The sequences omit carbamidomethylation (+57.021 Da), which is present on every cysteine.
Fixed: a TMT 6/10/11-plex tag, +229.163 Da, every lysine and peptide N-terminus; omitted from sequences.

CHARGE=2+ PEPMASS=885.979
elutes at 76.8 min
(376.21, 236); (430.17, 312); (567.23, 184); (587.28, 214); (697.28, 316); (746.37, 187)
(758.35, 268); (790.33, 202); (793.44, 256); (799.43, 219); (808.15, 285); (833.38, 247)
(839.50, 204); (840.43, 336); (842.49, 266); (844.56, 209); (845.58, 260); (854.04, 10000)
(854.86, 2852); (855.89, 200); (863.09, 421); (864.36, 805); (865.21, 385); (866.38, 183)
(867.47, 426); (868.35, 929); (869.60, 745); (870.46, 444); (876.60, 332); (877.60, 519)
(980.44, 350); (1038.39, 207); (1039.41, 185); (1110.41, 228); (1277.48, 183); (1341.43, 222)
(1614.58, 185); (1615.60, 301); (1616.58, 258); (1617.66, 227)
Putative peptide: WM[Oxidation]VAGLGNPGLPGTR (90%)
Modified residues: oxidation on M2
Chemical formula: C76[13C]4H128N21[15N]O21S
Backbone bonds with an ion: 5 of 14
From protein: Peptidyl-tRNA hydrolase (PTRH1, Q86Y79)
Observed mass: 1769.943 Da
Order not shown by the fragments: W1-A4, G7-N8, P9-L11, P12-R15
Peak annotations:
(376.21, 236) "?"; (430.17, 312) "y4"; (567.23, 184) "?"; (587.28, 214) "?"; (697.28, 316) "y7"; (746.37, 187) "?"
(758.35, 268) "?"; (790.33, 202) "b5"; (793.44, 256) "y8-H2O"; (799.43, 219) "?"; (808.15, 285) "?"; (833.38, 247) "?"
(839.50, 204) "?"; (840.43, 336) "?"; (842.49, 266) "?"; (844.56, 209) "?"; (845.58, 260) "?"; (854.04, 10000) "?"
(854.86, 2852) "?"; (855.89, 200) "?"; (863.09, 421) "?"; (864.36, 805) "?"; (865.21, 385) "?"; (866.38, 183) "?"
(867.47, 426) "?"; (868.35, 929) "y9"; (869.60, 745) "?"; (870.46, 444) "?"; (876.60, 332) "?"; (877.60, 519) "?"
(980.44, 350) "?"; (1038.39, 207) "y11"; (1039.41, 185) "?"; (1110.41, 228) "?"; (1277.48, 183) "?"; (1341.43, 222) "?"
(1614.58, 185) "?"; (1615.60, 301) "?"; (1616.58, 258) "?"; (1617.66, 227) "?"

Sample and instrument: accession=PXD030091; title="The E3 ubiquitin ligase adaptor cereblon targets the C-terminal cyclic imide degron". The study covers Homo sapiens and Bos taurus. Recorded for this sample: strain: MM.1S; material: cells. Peptides were produced with trypsin as the protease. Fragment spectra were generated by CID and measured on Orbitrap Fusion Lumos. Expect fragment mass errors of up to 0.5 m/z.